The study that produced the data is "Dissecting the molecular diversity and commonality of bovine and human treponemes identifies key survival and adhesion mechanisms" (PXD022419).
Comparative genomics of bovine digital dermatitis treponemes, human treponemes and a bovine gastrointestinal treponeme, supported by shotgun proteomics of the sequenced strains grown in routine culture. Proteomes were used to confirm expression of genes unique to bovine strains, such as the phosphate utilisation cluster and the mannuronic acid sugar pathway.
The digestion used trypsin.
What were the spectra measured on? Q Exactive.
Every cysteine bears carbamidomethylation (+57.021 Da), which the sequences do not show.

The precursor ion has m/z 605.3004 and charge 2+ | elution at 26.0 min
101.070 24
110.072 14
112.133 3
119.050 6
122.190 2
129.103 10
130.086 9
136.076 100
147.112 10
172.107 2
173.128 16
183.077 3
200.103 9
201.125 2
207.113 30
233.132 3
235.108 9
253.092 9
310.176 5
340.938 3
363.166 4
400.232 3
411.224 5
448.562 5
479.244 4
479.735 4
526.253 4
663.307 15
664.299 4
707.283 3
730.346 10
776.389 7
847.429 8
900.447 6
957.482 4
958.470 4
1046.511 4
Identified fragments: y1 +K at 147.11 | y2 +Y at 310.18 | y3 +T at 411.22 | y4 +D at 526.25 | y5 +H at 663.31 | y6 +L at 776.39 | y7 +A at 847.43 | y9 +AQ at 1046.51 | b2 +YA at 235.11 | b3 +Q at 363.17 | y1-H2O at 129.10 | y1-NH3 at 130.09 | y8-H2O at 957.48 | y8-NH3 at 958.47 | y8-H2O^2 at 479.24 | y8-NH3^2 at 479.74 | a2 at 207.11 | internal-AQ-CO at 172.11 | internal-AQ at 200.10 | internal-HD at 253.09 | Q immonium at 101.07 | H immonium at 110.07 | Y immonium at 136.08
Possible identities:
1. YAQALHDTYK 0.99
Modified residues: none
Share of listed intensity explained: 81%
Cleavages seen: 9 of 9
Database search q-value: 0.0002
Protein match: prolyl oligopeptidase (TPE_0822, S5ZYW0)
Residues: 633-642
Measured neutral mass: 1208.586 Da
Residues the ladder does not order: none